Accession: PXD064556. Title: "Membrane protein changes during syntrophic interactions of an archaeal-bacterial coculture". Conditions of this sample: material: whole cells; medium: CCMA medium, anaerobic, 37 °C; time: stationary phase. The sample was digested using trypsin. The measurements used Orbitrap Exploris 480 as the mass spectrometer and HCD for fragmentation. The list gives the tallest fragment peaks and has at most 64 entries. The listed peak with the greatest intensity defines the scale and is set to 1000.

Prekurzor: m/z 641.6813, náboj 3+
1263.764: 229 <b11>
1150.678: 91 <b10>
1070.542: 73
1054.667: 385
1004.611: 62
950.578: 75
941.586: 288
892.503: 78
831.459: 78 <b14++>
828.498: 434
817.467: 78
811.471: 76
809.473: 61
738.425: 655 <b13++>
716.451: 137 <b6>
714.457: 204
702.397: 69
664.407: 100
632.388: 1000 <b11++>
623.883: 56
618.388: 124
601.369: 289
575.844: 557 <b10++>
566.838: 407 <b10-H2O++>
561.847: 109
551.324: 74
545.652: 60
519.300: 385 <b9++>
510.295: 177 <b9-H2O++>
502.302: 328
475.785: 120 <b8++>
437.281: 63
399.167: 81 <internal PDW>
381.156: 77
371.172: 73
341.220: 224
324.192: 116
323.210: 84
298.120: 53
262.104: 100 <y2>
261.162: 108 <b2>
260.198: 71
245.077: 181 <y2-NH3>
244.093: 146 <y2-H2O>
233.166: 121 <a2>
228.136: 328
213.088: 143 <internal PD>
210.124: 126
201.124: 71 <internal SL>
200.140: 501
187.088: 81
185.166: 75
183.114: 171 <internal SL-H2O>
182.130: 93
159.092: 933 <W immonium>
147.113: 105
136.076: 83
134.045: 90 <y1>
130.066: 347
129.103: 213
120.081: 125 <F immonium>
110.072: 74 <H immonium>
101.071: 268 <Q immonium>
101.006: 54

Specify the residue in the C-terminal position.
Aspartate (D)

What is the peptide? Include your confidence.
* LFVSRLPHSLLPDWQD (confidence 99%)
Apparently also in the isolation window: QVLLNLVGNALK, charge 2, m/z 641.40; its peaks: y1 147.113, b2 228.136, y2 260.198, b3 341.220, y5 502.302, y6 601.369, y7 714.457, y8 828.498, y9 941.586, y10 1054.667